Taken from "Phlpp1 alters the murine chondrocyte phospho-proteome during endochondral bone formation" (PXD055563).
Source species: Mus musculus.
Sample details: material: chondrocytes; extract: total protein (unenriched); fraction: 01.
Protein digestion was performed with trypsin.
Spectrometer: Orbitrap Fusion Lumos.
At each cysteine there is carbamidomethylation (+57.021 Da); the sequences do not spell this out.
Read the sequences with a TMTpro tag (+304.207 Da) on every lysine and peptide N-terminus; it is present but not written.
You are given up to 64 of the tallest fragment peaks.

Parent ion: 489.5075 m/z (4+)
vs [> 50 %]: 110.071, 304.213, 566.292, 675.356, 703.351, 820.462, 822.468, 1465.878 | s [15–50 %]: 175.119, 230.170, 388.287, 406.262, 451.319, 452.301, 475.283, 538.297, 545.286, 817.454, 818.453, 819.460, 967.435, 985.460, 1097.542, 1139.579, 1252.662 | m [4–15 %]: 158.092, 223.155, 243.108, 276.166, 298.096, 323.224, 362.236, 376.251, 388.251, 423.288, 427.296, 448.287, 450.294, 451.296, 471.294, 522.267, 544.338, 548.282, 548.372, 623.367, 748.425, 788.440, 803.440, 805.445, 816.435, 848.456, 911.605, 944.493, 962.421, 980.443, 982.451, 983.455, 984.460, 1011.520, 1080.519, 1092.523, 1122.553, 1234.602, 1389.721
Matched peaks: [(175.12, "y1"), (304.21, "y2²⁺"), (1011.52, "y5"), (1139.58, "y6"), (1252.66, "y7"), (1389.72, "y8"), (406.26, "b1"), (566.29, "b2"), (703.35, "b3"), (816.44, "b4"), (944.49, "b5"), (158.09, "y1-NH3"), (1122.55, "y6-NH3"), (548.28, "b2-H2O"), (538.30, "a2"), (675.36, "a3"), (788.44, "a4"), (298.10, "internal CH"), (110.07, "imm(H)")]
What it could be:
1) TCHIQECDKR - 99%
Elemental formula: C68[13C]14H137N21[15N]4O25S2 | Precursor mass error: -0.1 ppm | Intensity explained: 46% | Bonds covered: 7 of 9 | From protein: Thrombospondin-1 (Thbs1, P35441) | Species: Mus musculus | Precursor neutral mass: 1954.001 Da | Residues the ladder does not order: E6-D8